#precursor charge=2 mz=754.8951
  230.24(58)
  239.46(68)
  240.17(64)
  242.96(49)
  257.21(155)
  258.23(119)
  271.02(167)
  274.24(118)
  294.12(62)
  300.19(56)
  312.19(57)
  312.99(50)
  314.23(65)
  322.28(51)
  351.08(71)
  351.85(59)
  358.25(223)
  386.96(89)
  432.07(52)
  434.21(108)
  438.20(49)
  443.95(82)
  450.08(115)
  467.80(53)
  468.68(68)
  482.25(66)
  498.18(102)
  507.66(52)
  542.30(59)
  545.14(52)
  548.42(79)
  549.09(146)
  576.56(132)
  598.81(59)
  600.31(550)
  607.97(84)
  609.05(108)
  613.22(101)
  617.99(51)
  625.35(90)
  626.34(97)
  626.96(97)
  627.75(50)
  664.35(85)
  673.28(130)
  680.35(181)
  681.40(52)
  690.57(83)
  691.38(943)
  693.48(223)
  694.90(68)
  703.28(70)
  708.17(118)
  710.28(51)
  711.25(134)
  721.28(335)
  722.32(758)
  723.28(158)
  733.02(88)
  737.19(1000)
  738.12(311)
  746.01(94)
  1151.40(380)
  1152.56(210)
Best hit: KKTPNEADEIAHR
Assignment confidence: very strong
Elemental formula: C63H105N21O22
Error: +0.9 ppm
Share of listed intensity explained: 19%
Backbone bonds with an ion: 4 of 12
From protein: DEAD-box ATP-dependent RNA helicase CshB (cshB, P54475)
Location: 390-402
Protein's organism: Bacillus subtilis
Measured neutral mass: 1507.776 Da
Annotation:
1151.40	y10
358.25	b3
1152.56	y10 isotope
680.35	b6-H2O
257.21	b2
576.56	y10^2
626.96	y11^2
746.01	p-H2O^2
625.35	y5
240.17	b2-NH3
294.12	y2-H2O
312.19	y2
438.20	b4-NH3

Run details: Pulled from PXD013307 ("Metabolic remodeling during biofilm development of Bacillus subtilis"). Sample species: Bacillus subtilis subsp. subtilis NCIB 3610 = ATCC 6051 = DSM 10. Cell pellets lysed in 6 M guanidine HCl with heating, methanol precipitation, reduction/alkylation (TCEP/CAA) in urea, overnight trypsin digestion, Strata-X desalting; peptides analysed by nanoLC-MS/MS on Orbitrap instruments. Sample conditions: strain: NCIB 3610; material: pellicle biofilm cells; time: 32 h. Protease for the digest: trypsin. The fragments were produced by HCD. Fragment m/z values are accurate only to about 0.5.